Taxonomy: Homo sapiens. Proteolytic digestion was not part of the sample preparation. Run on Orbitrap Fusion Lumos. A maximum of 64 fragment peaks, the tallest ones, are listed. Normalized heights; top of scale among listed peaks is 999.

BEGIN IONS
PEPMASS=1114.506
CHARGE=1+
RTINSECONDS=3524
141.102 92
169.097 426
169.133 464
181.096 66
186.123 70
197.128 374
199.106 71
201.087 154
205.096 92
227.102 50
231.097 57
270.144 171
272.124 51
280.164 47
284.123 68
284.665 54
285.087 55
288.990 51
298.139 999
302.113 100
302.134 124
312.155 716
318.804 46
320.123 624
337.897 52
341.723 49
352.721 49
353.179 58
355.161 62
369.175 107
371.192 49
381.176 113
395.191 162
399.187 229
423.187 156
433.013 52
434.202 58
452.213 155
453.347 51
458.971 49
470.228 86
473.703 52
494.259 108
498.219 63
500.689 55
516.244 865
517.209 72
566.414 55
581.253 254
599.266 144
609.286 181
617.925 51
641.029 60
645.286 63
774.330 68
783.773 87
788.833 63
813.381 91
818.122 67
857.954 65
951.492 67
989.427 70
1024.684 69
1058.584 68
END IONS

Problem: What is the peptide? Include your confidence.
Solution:
* AETPAEPVDW: 0.99

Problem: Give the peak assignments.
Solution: 298.139 internal PAE | 516.244 y4 | 312.155 internal PVD | 320.123 y2 | 581.253 b6-H2O | 399.187 b4 | 609.286 internal PAEPVD | 270.144 internal TPA | 395.191 internal PAEP | 452.213 b5-H2O | 201.087 b2 | 599.266 b6 | 302.134 b3 | 494.259 internal PAEPV | 302.113 y2-H2O | 205.096 y1 | 813.381 y7 | 470.228 b5 | 645.286 y5 | 371.192 a4

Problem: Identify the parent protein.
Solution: Kinesin-like protein KIF1A (KIF1A, Q12756), residues 610 to 619.

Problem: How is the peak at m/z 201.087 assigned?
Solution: m/z 201.087 corresponds to b2, i.e. the first 2 residues (AE), charge 1+.